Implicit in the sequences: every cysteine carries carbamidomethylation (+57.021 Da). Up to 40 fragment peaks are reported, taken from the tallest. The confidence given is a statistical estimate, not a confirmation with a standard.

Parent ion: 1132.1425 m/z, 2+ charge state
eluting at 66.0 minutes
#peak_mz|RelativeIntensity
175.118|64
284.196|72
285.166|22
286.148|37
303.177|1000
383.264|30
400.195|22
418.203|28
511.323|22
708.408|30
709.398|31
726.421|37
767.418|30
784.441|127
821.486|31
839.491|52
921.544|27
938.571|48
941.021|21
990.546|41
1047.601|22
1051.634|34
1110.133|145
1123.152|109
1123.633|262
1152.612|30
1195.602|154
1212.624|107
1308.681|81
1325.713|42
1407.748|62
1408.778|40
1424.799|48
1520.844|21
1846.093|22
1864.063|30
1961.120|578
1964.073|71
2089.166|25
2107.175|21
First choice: VAIVQNTIVLPTTEPIRDQR
Certainty: 99%
Calculated mass: 2262.2696 Da
Explained intensity: 90%
Protein: Beta-ureidopropionase (100114526, A0A7M7G229)
Organism: Nasonia vitripennis
Neutral mass: 2262.270 Da
Stretches of unproven order: V1-I3, N6-T7, P11-E14, P15-R17
What each peak is: 175.118 y1, 284.196 b3, 285.166 y2-H2O, 286.148 y2-NH3, 303.177 y2, 383.264 b4, 400.195 y3-H2O, 418.203 y3, 511.323 b5, 708.408 b7-H2O, 709.398 b7-NH3, 726.421 b7, 767.418 y6-NH3, 784.441 y6, 821.486 b8-H2O, 839.491 b8, 921.544 b9-NH3, 938.571 b9, 941.021 y16++, 990.546 y17++, 1051.634 b10, 1123.152 precursor-H2O++, 1123.633 precursor-NH3++, 1195.602 y10-NH3, 1212.624 y10, 1308.681 y11-NH3, 1325.713 y11, 1407.748 y12-NH3, 1424.799 y12, 1520.844 y13-NH3, 1846.093 b17, 1961.120 b18, 2089.166 b19

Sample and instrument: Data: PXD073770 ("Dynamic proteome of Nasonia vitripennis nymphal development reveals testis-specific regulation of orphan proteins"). The sample material stems from Nasonia vitripennis. Digest: trypsin. Tandem mass spectra were obtained on Q Exactive HF.